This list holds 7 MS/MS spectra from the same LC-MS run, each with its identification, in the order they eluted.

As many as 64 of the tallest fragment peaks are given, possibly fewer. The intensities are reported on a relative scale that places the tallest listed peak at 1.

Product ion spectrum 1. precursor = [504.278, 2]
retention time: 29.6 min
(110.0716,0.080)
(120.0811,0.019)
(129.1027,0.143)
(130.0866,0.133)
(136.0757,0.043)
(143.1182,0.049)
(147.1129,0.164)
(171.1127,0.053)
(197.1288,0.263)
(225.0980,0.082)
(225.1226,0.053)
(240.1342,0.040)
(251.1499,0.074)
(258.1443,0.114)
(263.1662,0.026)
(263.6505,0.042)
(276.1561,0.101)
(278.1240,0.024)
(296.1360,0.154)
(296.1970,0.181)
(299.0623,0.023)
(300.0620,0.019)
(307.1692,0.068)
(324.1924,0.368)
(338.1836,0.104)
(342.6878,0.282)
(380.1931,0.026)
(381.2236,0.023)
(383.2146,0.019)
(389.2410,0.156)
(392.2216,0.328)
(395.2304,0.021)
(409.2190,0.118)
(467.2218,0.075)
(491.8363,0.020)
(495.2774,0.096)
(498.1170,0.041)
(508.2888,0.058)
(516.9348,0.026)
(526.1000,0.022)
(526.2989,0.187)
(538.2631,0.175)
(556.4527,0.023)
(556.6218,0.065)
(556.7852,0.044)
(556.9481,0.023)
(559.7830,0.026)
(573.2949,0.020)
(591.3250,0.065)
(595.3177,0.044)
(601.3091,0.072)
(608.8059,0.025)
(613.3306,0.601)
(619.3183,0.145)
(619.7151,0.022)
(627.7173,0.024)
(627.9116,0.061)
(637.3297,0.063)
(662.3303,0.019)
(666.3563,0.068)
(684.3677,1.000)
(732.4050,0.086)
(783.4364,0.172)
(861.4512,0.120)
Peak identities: [(147.1129, "y1"), (276.1561, "y2"), (389.2410, "y3"), (526.2989, "y4"), (263.6505, "y4++"), (613.3306, "y5"), (307.1692, "y5++"), (684.3677, "y6"), (342.6878, "y6++"), (783.4364, "y7"), (392.2216, "y7++"), (225.1226, "b2"), (324.1924, "b3"), (395.2304, "b4"), (619.3183, "b6"), (732.4050, "b7"), (861.4512, "b8"), (129.1027, "y1-H2O"), (130.0866, "y1-NH3"), (258.1443, "y2-H2O"), (508.2888, "y4-H2O"), (595.3177, "y5-H2O"), (666.3563, "y6-H2O"), (383.2146, "y7-H2O++"), (601.3091, "b6-H2O"), (197.1288, "a2"), (296.1970, "a3"), (591.3250, "a6"), (495.2774, "precursor-H2O++"), (143.1182, "internal-VA-CO"), (171.1127, "internal-VA"), (225.0980, "internal-SH"), (251.1499, "internal-HL"), (278.1240, "internal-ASH-H2O"), (296.1360, "internal-ASH"), (338.1836, "internal-SHL"), (380.1931, "internal-HLE"), (409.2190, "internal-ASHL"), (467.2218, "internal-SHLE"), (110.0716, "immonium H")]
Plausible peptides:
* [-17.0265]-QLVASHLEK (99%)
Monoisotopic mass: 1006.5447 Da
Bond coverage: 7 of 8

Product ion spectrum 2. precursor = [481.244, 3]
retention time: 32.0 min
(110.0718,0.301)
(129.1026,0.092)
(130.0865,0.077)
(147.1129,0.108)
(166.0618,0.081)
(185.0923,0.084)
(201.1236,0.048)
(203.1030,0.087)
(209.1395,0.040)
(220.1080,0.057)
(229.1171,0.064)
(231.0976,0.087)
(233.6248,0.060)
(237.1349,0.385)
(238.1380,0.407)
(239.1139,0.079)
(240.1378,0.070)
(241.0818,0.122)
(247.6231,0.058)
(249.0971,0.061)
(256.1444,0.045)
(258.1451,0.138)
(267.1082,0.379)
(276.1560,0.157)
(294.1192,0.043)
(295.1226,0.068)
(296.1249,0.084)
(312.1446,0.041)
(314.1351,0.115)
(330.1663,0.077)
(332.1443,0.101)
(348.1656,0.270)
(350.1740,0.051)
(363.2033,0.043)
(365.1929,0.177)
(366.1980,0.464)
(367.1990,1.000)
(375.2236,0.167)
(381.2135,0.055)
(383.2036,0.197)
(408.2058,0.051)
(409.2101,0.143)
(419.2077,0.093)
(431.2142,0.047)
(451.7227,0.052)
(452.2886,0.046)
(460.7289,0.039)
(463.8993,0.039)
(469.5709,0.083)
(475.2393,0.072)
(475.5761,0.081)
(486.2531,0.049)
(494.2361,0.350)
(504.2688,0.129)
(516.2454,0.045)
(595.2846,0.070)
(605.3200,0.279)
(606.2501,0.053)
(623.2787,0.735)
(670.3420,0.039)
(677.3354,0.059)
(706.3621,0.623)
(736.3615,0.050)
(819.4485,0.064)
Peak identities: [(147.1129, "y1"), (276.1560, "y2"), (375.2236, "y3"), (504.2688, "y4"), (605.3200, "y5"), (706.3621, "y6"), (819.4485, "y7"), (267.1082, "b2"), (494.2361, "b4"), (247.6231, "b4++"), (623.2787, "b5"), (312.1446, "b5++"), (736.3615, "b6"), (419.2077, "b7++"), (129.1026, "y1-H2O"), (130.0865, "y1-NH3"), (258.1451, "y2-H2O"), (486.2531, "y4-H2O"), (249.0971, "b2-H2O"), (348.1656, "b3-H2O"), (606.2501, "b5-NH3"), (460.7289, "b8-H2O++"), (239.1139, "a2"), (595.2846, "a5"), (475.2393, "precursor-H2O+++"), (475.5761, "precursor-NH3+++"), (185.0923, "internal-TT-H2O"), (201.1236, "internal-EV-CO"), (203.1030, "internal-TT"), (229.1171, "internal-EV"), (231.0976, "internal-TE"), (314.1351, "internal-TTE-H2O"), (330.1663, "internal-TEV"), (332.1443, "internal-TTE"), (431.2142, "internal-TTEV"), (110.0718, "immonium H")]
Plausible peptides:
* HEVQELTTEVEK (99%)
Monoisotopic mass: 1440.7096 Da
Bond coverage: 9 of 11

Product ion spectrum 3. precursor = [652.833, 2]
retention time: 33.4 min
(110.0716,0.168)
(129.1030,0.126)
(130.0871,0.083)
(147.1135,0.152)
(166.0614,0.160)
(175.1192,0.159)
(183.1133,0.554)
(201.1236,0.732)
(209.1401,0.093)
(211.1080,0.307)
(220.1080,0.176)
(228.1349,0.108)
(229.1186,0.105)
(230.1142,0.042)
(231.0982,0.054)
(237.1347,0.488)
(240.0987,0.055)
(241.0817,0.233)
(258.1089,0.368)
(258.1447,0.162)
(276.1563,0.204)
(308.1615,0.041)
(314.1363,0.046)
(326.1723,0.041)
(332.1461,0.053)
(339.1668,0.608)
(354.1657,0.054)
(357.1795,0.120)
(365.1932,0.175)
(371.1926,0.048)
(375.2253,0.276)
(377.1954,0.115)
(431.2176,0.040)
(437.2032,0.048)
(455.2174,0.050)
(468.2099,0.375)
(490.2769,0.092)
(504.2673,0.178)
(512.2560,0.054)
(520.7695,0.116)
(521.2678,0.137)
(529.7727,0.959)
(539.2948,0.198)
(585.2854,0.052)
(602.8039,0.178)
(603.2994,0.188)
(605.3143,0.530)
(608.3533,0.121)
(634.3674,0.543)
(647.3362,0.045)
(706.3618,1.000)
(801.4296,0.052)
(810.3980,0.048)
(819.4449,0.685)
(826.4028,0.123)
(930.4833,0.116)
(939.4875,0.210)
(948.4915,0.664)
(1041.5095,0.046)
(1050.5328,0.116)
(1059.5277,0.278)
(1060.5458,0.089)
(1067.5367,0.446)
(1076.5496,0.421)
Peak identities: [(147.1135, "y1"), (276.1563, "y2"), (375.2253, "y3"), (504.2673, "y4"), (605.3143, "y5"), (706.3618, "y6"), (819.4449, "y7"), (948.4915, "y8"), (1076.5496, "y9"), (229.1186, "b2"), (357.1795, "b3"), (129.1030, "y1-H2O"), (130.0871, "y1-NH3"), (258.1447, "y2-H2O"), (801.4296, "y7-H2O"), (930.4833, "y8-H2O"), (1059.5277, "y9-NH3"), (529.7727, "y9-H2O++"), (211.1080, "b2-H2O"), (339.1668, "b3-H2O"), (468.2099, "b4-H2O"), (201.1236, "a2"), (228.1349, "internal-VQ"), (230.1142, "internal-QE-CO"), (231.0982, "internal-TE"), (240.0987, "internal-QE-H2O"), (258.1089, "internal-QE"), (314.1363, "internal-TTE-H2O"), (332.1461, "internal-TTE"), (371.1926, "internal-QEL"), (431.2176, "internal-TTEV")]
Plausible peptides:
* EVQELTTEVEK (99%)
Monoisotopic mass: 1303.6507 Da
Bond coverage: 9 of 10

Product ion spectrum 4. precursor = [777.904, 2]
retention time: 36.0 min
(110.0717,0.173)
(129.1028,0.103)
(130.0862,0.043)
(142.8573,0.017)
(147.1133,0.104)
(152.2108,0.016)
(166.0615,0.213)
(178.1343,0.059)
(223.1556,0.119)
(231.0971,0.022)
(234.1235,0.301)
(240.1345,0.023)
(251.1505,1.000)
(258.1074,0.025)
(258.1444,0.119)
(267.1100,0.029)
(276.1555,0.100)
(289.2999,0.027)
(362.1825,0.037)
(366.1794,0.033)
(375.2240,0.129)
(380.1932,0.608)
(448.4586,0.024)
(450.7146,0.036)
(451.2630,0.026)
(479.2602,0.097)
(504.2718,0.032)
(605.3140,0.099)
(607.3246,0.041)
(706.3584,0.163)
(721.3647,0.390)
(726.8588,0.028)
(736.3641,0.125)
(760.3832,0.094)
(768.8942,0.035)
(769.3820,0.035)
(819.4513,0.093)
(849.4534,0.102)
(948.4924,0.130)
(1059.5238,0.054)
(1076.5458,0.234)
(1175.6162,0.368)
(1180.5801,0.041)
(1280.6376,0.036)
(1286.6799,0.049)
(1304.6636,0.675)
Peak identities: [(147.1133, "y1"), (276.1555, "y2"), (375.2240, "y3"), (504.2718, "y4"), (605.3140, "y5"), (706.3584, "y6"), (819.4513, "y7"), (948.4924, "y8"), (1076.5458, "y9"), (1175.6162, "y10"), (1304.6636, "y11"), (721.3647, "y12++"), (251.1505, "b2"), (380.1932, "b3"), (479.2602, "b4"), (607.3246, "b5"), (736.3641, "b6"), (849.4534, "b7"), (1180.5801, "b10"), (129.1028, "y1-H2O"), (130.0862, "y1-NH3"), (258.1444, "y2-H2O"), (1059.5238, "y9-NH3"), (362.1825, "b3-H2O"), (223.1556, "a2"), (768.8942, "precursor-H2O++"), (769.3820, "precursor-NH3++"), (231.0971, "internal-TE"), (258.1074, "internal-QE"), (267.1100, "internal-HE"), (366.1794, "internal-HEV"), (110.0717, "immonium H")]
Plausible peptides:
* LHEVQELTTEVEK (99%)
Monoisotopic mass: 1553.7937 Da
Bond coverage: 12 of 12

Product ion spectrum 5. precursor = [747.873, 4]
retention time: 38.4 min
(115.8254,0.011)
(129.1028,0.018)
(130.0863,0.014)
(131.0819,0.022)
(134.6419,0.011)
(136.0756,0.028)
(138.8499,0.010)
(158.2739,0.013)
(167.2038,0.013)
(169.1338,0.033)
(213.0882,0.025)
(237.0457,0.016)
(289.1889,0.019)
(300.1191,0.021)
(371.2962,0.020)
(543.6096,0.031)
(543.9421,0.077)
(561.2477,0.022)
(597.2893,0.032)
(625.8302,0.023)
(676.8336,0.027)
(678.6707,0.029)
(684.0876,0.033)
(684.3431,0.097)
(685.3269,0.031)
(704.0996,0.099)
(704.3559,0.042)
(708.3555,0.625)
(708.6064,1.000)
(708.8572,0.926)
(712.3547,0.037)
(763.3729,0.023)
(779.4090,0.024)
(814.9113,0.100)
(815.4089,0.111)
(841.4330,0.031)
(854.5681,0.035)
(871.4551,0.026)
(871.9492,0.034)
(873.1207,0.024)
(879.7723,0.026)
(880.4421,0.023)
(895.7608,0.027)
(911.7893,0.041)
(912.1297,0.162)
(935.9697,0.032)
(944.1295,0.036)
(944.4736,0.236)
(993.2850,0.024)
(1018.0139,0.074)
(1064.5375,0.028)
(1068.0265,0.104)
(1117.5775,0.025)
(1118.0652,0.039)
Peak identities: [(289.1889, "y3"), (814.9113, "y14++"), (543.6096, "y14+++"), (871.4551, "y15++"), (935.9697, "y16++"), (678.6707, "y17+++"), (1068.0265, "y18++"), (712.3547, "y18+++"), (1117.5775, "y19++"), (911.7893, "y24+++"), (684.0876, "y24++++"), (944.1295, "y25+++"), (708.3555, "y25++++"), (129.1028, "y1-H2O"), (130.0863, "y1-NH3"), (131.0819, "a2"), (136.0756, "immonium Y"), (684.3431, "y24++++ isotope"), (708.6064, "y25++++ isotope"), (708.8572, "y25++++ 2nd isotope"), (815.4089, "y14++ isotope"), (871.9492, "y15++ isotope")]
Plausible peptides:
* GTPPDSSLVTYELHSRPEQDKFSQAAK (90%)
Monoisotopic mass: 2987.4625 Da
Bond coverage: 9 of 26

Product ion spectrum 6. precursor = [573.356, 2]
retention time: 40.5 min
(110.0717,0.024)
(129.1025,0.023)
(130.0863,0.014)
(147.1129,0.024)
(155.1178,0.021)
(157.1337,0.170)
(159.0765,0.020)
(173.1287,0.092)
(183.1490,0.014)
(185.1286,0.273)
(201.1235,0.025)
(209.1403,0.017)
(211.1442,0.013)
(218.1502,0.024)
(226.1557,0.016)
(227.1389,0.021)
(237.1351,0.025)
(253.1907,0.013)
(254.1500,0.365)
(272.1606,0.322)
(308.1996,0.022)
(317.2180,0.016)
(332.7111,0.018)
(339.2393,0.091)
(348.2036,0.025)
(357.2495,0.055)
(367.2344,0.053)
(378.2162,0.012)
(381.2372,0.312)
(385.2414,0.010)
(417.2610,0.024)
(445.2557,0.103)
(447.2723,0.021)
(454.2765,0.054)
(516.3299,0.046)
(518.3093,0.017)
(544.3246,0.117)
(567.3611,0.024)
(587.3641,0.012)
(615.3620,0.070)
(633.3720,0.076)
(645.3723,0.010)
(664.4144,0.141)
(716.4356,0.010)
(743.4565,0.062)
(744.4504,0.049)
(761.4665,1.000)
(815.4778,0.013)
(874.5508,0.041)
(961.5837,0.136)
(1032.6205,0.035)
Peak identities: [(147.1129, "y1"), (218.1502, "y2"), (317.2180, "y3"), (454.2765, "y4"), (567.3611, "y5"), (664.4144, "y6"), (332.7111, "y6++"), (761.4665, "y7"), (381.2372, "y7++"), (874.5508, "y8"), (961.5837, "y9"), (1032.6205, "y10"), (185.1286, "b2"), (272.1606, "b3"), (385.2414, "b4"), (129.1025, "y1-H2O"), (130.0863, "y1-NH3"), (201.1235, "y2-NH3"), (254.1500, "b3-H2O"), (367.2344, "b4-H2O"), (157.1337, "a2"), (357.2495, "a4"), (159.0765, "internal-AS"), (183.1490, "internal-LP-CO"), (209.1403, "internal-HV-CO"), (211.1442, "internal-LP"), (237.1351, "internal-HV"), (308.1996, "internal-LPP"), (348.2036, "internal-PLH"), (445.2557, "internal-PPLH"), (447.2723, "internal-PLHV"), (518.3093, "internal-PLHVA"), (544.3246, "internal-PPLHV"), (615.3620, "internal-PPLHVA"), (110.0717, "immonium H")]
Plausible peptides:
* LASLPPLHVAK (99%)
Monoisotopic mass: 1144.6968 Da
Bond coverage: 10 of 10

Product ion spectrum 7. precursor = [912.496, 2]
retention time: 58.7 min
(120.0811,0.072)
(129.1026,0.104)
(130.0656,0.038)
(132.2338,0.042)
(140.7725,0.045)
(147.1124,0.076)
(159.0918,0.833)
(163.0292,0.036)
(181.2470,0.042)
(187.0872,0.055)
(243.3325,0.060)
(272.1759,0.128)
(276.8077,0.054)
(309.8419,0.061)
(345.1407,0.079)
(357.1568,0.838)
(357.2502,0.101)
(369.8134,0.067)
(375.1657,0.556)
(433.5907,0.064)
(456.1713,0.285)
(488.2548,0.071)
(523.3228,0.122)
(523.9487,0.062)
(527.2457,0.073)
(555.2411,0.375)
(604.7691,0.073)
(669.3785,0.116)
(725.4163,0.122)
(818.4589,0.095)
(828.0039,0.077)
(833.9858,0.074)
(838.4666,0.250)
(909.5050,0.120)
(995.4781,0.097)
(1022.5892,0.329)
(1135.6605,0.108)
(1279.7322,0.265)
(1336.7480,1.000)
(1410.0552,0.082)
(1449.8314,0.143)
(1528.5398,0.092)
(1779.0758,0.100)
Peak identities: [(147.1124, "y1"), (523.3228, "y4"), (838.4666, "y7"), (909.5050, "y8"), (1022.5892, "y9"), (1279.7322, "y12"), (1336.7480, "y13"), (1449.8314, "y14"), (725.4163, "y14++"), (818.4589, "y15++"), (375.1657, "b3"), (488.2548, "b4"), (129.1026, "y1-H2O"), (357.1568, "b3-H2O"), (120.0811, "immonium F"), (159.0918, "immonium W")]
Plausible peptides:
* STWIGGSILASLDTFKK (99%)
Monoisotopic mass: 1822.9829 Da
Bond coverage: 9 of 16

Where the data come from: Source species: Homo sapiens. The peptide ions were fragmented by HCD.